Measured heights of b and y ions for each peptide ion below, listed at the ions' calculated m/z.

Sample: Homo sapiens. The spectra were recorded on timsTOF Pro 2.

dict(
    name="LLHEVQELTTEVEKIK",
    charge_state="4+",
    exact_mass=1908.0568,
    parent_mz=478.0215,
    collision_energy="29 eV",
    ions={388.292: (57.03, "y3"), 493.277: (100.00, "b4"), 517.334: (64.01, "y4"), 592.345: (46.48, "b5"), 616.403: (54.39, "y5"), 761.393: (57.03, "b13++"), 849.446: (27.20, "b7"), 947.541: (50.00, "y8"), 962.531: (45.61, "b8")}
)

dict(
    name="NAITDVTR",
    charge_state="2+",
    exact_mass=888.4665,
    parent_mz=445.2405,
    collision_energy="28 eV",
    ions={276.167: (30.22, "y2"), 299.171: (11.19, "b3"), 375.235: (26.86, "y3"), 400.219: (23.13, "b4"), 490.262: (24.26, "y4"), 591.310: (100.00, "y5"), 614.314: (16.42, "b6"), 704.394: (77.25, "y6"), 775.431: (8.21, "y7")}
)

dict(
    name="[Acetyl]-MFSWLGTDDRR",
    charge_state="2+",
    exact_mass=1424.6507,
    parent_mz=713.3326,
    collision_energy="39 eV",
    ions={321.127: (91.11, "b2"), 331.220: (66.11, "y2"), 408.159: (53.22, "b3"), 446.247: (63.72, "y3"), 561.274: (63.72, "y4"), 594.238: (31.45, "b4"), 707.322: (19.36, "b5"), 719.343: (100.00, "y6"), 764.344: (29.03, "b6"), 832.427: (40.33, "y7"), 865.391: (30.64, "b7"), 1018.506: (78.22, "y8"), 1105.538: (33.06, "y9"), 1251.546: (15.32, "b10")}
)

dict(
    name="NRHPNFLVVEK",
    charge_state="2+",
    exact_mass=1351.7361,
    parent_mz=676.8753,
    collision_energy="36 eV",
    ions={276.155: (54.98, "y2"), 375.224: (37.87, "y3"), 408.210: (65.72, "b3"), 619.306: (37.87, "b5"), 734.445: (42.85, "y6"), 879.458: (15.71, "b7"), 945.540: (34.28, "y8"), 978.527: (100.00, "b8"), 1077.595: (19.29, "b9")}
)

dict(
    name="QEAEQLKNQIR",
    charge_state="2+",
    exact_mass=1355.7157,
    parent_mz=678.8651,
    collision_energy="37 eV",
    ions={329.146: (100.00, "b3"), 416.262: (35.96, "y3"), 458.188: (52.64, "b4"), 530.305: (78.08, "y4"), 586.247: (43.85, "b5"), 658.399: (43.85, "y5"), 699.331: (77.20, "b6"), 771.484: (40.36, "y6"), 827.426: (39.48, "b7"), 899.542: (8.77, "y7"), 1028.585: (41.24, "y8"), 1069.527: (39.48, "b9"), 1099.622: (44.73, "y9")}
)